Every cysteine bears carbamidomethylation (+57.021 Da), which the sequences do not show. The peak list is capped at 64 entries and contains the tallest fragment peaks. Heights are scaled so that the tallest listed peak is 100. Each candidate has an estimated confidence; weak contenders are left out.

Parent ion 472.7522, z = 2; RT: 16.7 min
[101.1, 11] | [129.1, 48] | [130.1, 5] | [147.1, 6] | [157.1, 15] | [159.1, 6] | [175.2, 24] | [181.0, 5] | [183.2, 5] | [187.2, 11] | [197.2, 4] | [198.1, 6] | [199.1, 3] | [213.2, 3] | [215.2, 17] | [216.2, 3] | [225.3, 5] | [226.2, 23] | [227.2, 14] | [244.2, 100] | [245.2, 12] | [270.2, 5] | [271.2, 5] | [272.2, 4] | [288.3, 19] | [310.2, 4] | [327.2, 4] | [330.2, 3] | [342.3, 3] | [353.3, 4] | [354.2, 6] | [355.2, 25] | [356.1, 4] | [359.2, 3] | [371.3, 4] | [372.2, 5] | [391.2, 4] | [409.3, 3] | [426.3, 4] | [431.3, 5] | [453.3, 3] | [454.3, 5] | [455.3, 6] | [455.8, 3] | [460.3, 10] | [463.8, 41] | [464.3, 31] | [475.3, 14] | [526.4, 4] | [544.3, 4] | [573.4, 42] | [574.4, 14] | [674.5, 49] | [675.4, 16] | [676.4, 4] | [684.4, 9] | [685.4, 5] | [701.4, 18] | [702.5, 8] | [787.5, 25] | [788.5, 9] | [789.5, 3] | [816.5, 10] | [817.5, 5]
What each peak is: y1 175.2 | y2 288.3 | y4 573.4 | y5 701.4 | y6 816.5 | b2 244.2 | b3 372.2 | y1-H2O 157.1 | y2-H2O 270.2 | y2-NH3 271.2 | y5-NH3 684.4 | b2-H2O 226.2 | b3-H2O 354.2 | b3-NH3 355.2 | b4-H2O 453.3 | b4-NH3 454.3 | a1 101.1 | p-H2O 2+ 463.8 | imm. W 159.1 | b3-NH3 iso1 356.1 | y4 iso1 574.4 | y5-NH3 iso1 685.4 | y5 iso1 702.5 | y6 iso1 817.5
Potential peptides:
1. QDQVWIR	99%
Mods: none
Chemical formula: C42H65N13O12
Theoretical neutral mass: 943.4876 Da
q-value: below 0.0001
Taxon: Nitrosopumilus maritimus
Measured neutral mass: 943.490 Da
Residues whose order the peaks leave open: V4-W5

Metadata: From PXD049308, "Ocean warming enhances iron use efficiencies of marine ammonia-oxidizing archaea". Sample species: Nitrosopumilus maritimus SCM1. Sample details: strain: SCM1; material: whole cells; medium: trace metal clean medium with 1 mM ammonia. Cleavage enzyme: trypsin. Tandem mass spectra were obtained on Orbitrap Fusion. Low-resolution MS/MS; allow 0.5 m/z on fragment masses.